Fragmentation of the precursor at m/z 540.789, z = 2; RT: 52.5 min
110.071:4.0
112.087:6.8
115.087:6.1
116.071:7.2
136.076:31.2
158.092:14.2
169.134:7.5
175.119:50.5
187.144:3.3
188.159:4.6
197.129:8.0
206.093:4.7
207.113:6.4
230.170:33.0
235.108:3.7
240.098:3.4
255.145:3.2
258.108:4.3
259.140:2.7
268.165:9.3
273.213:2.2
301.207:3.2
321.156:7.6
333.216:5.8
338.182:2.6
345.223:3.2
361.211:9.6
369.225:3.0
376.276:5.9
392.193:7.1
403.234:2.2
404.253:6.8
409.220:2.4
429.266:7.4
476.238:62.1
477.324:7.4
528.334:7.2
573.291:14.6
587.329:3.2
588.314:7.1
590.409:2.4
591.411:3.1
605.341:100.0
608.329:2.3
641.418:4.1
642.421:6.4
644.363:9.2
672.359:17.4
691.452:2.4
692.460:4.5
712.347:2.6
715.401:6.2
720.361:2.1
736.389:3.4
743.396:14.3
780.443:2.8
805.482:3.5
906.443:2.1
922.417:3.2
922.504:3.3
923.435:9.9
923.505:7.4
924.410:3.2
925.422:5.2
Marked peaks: {"175.12": "y1+", "338.18": "y2+", "409.22": "y3+", "605.34": "y5+", "720.36": "y6+", "361.21": "b1+", "476.24": "b2+", "573.29": "b3+", "672.36": "b4+", "743.40": "b5+", "158.09": "y1-NH3+", "321.16": "y2-NH3+", "392.19": "y3-NH3+", "588.31": "y5-NH3+", "333.22": "a1+", "644.36": "a4+", "715.40": "a5+", "169.13": "int(PV-CO)", "197.13": "int(PV)", "207.11": "int(AY-CO)", "235.11": "int(AY)", "268.17": "int(PVA)", "112.09": "imm. R-NH3", "136.08": "imm. Y", "230.17": "whole tag"}
Best match: (+229.16)-MDPVAYR
Estimated confidence: 99%
Modifications: a TMT 6/10/11-plex tag on the N-terminus; Elemental formula: C45[13C]4H78N11[15N]O13S; Calculated monoisotopic mass: 1079.5637 Da; Explained intensity: 72%; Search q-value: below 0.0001; Order taken from the database: none

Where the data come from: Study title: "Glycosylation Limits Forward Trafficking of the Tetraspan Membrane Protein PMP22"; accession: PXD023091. Material from Homo sapiens was analysed. The sample: strain: HEK293; material: cell lysate; treatment: anti-myc co-immunoprecipitation (PMP22 bait); extract: anti-myc immunoprecipitate; method: TMT 6-plex, MudPIT LC-MS/MS. Protease for the digest: trypsin. The fragmentation method was HCD.